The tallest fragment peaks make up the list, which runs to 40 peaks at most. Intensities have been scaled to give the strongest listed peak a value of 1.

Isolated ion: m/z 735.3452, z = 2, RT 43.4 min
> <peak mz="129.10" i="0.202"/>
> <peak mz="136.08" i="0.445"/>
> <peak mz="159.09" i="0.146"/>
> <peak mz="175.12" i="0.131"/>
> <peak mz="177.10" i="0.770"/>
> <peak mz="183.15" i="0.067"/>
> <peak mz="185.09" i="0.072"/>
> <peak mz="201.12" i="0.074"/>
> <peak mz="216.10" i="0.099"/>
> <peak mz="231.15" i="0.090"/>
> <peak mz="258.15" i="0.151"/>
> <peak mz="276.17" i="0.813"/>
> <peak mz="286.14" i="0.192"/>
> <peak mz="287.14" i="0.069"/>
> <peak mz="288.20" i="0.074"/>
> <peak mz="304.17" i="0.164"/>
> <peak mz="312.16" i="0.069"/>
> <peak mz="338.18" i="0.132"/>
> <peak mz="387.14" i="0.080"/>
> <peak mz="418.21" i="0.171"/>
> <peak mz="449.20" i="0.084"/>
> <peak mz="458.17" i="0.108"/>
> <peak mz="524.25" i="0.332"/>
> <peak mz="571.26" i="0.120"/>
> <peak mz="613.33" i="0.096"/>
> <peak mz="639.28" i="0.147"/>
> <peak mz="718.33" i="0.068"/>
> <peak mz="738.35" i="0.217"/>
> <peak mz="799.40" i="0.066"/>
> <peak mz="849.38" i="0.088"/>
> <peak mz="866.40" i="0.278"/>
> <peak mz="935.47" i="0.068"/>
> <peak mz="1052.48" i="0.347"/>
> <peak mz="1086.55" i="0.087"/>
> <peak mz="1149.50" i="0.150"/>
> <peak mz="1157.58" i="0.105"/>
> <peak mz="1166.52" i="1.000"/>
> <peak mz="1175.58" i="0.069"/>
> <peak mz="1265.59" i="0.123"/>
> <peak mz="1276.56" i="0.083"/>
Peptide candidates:
#1 [Carbamidomethyl]-FVNWQVDGEYR (80%)
#2 something else (20%)
Assignments: 136.08 is imm(Y); 159.09 is imm(W); 175.12 is y1; 177.10 is a1; 276.17 is a2; 304.17 is b2; 338.18 is y2; 418.21 is b3; 524.25 is y4; 639.28 is y5; 738.35 is y6; 849.38 is y7-NH3; 866.40 is y7; 1052.48 is y8; 1149.50 is y9-NH3; 1166.52 is y9; 1265.59 is y10

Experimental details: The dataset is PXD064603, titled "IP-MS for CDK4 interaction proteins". Species sampled: Homo sapiens. Conditions of this sample: strain: HEK-293T; material: cells; genotype: Flag empty vector; treatment: anti-Flag immunoprecipitation; time: 48 h after transfection; extract: Flag M2-agarose pull-down, SDS-PAGE. Digestion was done with trypsin. Mass spectrometer: Orbitrap Fusion Lumos. Fragmentation method: HCD.